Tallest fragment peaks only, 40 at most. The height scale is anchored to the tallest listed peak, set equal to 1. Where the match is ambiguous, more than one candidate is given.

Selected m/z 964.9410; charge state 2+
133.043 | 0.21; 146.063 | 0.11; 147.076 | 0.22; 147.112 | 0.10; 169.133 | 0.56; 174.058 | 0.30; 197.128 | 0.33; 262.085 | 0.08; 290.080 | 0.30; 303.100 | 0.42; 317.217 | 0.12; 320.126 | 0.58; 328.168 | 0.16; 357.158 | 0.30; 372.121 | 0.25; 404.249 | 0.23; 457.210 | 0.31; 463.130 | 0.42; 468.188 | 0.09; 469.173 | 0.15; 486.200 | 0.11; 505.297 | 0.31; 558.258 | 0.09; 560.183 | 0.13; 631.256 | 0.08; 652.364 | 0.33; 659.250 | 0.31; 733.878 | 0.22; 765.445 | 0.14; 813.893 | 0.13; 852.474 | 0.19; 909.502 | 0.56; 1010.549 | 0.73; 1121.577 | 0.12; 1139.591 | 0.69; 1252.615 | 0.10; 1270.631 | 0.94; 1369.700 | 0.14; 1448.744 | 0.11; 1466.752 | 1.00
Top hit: [+42.0106]-MEC[+57.0215]PVMETGSLFTSGIK (confidence 0.99)
Modified residues: acetylation on the N-terminus and carbamidomethylation on C3
Chemical formula: C82H133N19O28S3
Precursor mass error: -2.9 ppm
Protein: Shugoshin 2 (SGO2, Q562F6)
Taxon: Homo sapiens
Order not shown by the fragments: G15-I16
Fragment annotation: C(cam) immonium 133.043, a1 146.063, y1 147.112, internal PV-CO 169.133, b1 174.058, internal PV 197.128, internal EC[+57.0215]-CO 262.085, internal EC[+57.0215] 290.080, b2 303.100, y3 317.217, internal PVM 328.168, internal C[+57.0215]PV 357.158, y4 404.249, internal PVME 457.210, b3 463.130, internal EC[+57.0215]PV 486.200, y5 505.297, internal PVMET 558.258, b4 560.183, a5 631.256, y6 652.364, b5 659.250, y14++ 733.878, y7 765.445, y15++ 813.893, y8 852.474, y9 909.502, y10 1010.549, y11-H2O 1121.577, y11 1139.591, y12-H2O 1252.615, y12 1270.631, y13 1369.700, y14-H2O 1448.744, y14 1466.752

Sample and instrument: Sample organism: Homo sapiens. Proteins were digested with trypsin. The spectra were recorded with HCD fragmentation.